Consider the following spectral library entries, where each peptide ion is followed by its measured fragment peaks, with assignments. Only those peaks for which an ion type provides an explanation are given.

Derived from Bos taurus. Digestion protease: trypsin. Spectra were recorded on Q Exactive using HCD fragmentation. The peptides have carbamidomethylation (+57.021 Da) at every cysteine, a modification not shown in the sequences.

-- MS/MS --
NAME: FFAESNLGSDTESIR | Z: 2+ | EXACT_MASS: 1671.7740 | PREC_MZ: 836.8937
mz, norm. int., Ion
175.12, 10.3, y1+
201.09, 9.0, internal AE
201.12, 7.7, internal SI
219.11, 3.5, internal FA
267.15, 40.9, a2+
288.12, 7.4, internal AES
295.14, 31.2, b2+
348.16, 5.3, internal FAE
366.18, 20.7, b3+
375.24, 5.2, y3+
495.22, 5.5, b4+
605.32, 15.2, y5+
679.27, 6.2, b6-NH3+
681.31, 3.8, y13-NH3++
720.35, 10.5, y6+
792.36, 6.2, b7-NH3+
807.39, 19.1, y7+
828.38, 7.6, p-NH3++
846.39, 6.8, y8-H2O+
864.41, 100.0, y8+
977.49, 26.2, y9+
1091.54, 25.6, y10+
1161.54, 6.9, y11-NH3+
1178.56, 37.2, y11+
1289.59, 3.5, y12-H2O+
1290.60, 4.9, y12-H2O+ isotope
1307.61, 19.9, y12+
1378.65, 25.2, y13+
How sure: 99%

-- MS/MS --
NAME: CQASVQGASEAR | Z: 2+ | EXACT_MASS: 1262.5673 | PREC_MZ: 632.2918
mz, norm. int., Ion
175.12, 35.5, y1+
289.10, 59.2, b2+
360.13, 31.2, b3+
590.29, 51.7, y6+
623.28, 19.8, p-H2O++
623.78, 24.0, p-NH3++
718.34, 78.0, y7+
817.41, 21.1, y8+
904.45, 57.1, y9+
975.49, 100.0, y10+
How sure: 99%

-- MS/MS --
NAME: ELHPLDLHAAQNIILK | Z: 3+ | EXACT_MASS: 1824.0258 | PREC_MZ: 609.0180
mz, norm. int., Ion
147.11, 38.4, y1+
215.14, 26.1, a2+
251.15, 18.8, internal LH
260.20, 34.0, y2+
326.17, 15.3, internal PLD
362.18, 43.1, b3-H2O+
373.28, 13.4, y3+
380.19, 77.7, b3+
409.73, 16.5, b7++
437.22, 11.6, internal DLHA
469.25, 11.4, b8-H2O++
478.25, 13.2, b8++
504.31, 22.4, y9++
528.31, 19.2, y14+++
528.64, 28.6, y14+++ isotope
560.84, 36.1, y10++
576.31, 16.5, internal PLDLH
603.01, 36.0, p-H2O+++
661.34, 30.7, b12-H2O++
670.35, 28.1, b12++
705.36, 24.1, b6+
717.88, 13.6, b13-H2O++
718.38, 20.0, b13-NH3++
723.43, 96.0, y13++
726.88, 14.0, b13++
727.38, 15.2, b13++ isotope
728.46, 12.3, y6+
783.43, 13.5, b14++
799.51, 30.0, y7+
818.45, 100.0, b7+
870.54, 61.5, y8+
1007.60, 12.4, y9+
How sure: 99%